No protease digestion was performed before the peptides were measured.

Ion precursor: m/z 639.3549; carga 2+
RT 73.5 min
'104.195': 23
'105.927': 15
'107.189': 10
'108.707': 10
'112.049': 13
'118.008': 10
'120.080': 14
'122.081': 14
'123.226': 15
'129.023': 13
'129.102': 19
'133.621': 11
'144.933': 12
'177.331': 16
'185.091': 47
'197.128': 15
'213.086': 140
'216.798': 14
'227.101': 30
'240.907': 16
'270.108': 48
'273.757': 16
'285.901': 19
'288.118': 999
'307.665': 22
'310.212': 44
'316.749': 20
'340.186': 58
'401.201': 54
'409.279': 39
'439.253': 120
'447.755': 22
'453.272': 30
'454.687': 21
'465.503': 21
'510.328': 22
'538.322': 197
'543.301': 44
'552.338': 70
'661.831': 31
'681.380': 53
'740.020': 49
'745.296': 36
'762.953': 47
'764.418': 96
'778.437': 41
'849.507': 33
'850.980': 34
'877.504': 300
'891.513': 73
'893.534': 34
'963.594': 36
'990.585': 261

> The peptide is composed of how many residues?
Number of residues: 12.

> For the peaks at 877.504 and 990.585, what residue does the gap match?
The observed gap, 113.081, agrees with the residue mass of leucine or isoleucine (L/I), 113.084.

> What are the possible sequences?
VPIVEPEILPDG
Match probability: 99%
Other candidates: none in contention

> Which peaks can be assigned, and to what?
185.091	internal PD-CO
197.128	b2
213.086	internal PD
227.101	internal EP
270.108	y3-H2O
288.118	y3
310.212	b3
340.186	internal PEI
401.201	y4
409.279	b4
439.253	internal PIVE
453.272	internal PEIL
510.328	a5
538.322	b5
764.418	b7
849.507	a8
877.504	b8
990.585	b9